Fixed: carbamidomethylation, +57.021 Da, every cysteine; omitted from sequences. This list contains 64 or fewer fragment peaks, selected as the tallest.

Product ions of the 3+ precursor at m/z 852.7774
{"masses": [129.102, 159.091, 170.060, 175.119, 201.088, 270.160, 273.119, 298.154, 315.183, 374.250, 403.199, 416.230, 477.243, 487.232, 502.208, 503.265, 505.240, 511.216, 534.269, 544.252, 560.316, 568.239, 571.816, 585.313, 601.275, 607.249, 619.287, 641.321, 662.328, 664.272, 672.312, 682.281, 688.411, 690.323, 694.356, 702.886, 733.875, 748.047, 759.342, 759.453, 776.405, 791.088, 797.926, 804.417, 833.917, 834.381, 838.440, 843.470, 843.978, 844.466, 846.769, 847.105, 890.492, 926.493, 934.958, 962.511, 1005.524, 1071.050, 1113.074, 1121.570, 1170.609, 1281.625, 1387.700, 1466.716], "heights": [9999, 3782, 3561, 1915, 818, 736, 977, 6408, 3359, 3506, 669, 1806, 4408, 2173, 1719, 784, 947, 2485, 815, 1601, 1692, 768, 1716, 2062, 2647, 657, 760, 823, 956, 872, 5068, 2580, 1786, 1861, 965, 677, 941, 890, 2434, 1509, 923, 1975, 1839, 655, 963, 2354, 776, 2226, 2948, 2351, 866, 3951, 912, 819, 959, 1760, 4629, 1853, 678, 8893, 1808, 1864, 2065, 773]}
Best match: WKTMSAKEKGKFEDMAKADKAR
Confidence in the match: secure
Mods: none
Mass error: +4.5 ppm
Matched intensity: 44%
Backbone bonds with an ion: 13 of 21
Source protein: High mobility group protein B1 (HMGB1, P09429)
Peak annotations: imm. W (159.091) | y1 (175.119) | b2-NH3 (298.154) | b2 (315.183) | y3 (374.250) | b3 (416.230) | y9 2+ (503.265) | y5 (560.316) | y11 2+ (641.321) | y6 (688.411) | b12-H2O 2+ (702.886) | y13 2+ (733.875) | y20 3+ (748.047) | y7 (759.453) | b13 2+ (776.405) | y14 2+ (797.926) | b14 2+ (833.917) | p-H2O 3+ (846.769) | p-NH3 3+ (847.105) | y8 (890.492) | y16 2+ (926.493) | b16 2+ (934.958) | y9 (1005.524) | y19 2+ (1071.050) | y20-NH3 2+ (1113.074) | y20 2+ (1121.570) | y11 (1281.625)

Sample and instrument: Organism: Homo sapiens. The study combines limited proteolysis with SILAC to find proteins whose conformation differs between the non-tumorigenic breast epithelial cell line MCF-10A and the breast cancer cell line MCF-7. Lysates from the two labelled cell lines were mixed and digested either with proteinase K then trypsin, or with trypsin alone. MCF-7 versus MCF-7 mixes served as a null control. Experimental condition: strain: MCF-7; material: cell lysate; method: SILAC, Q Exactive; silac pair: MCF-7 vs MCF-7 control. Protease for the digest: trypsin. Fragment ions were generated by HCD.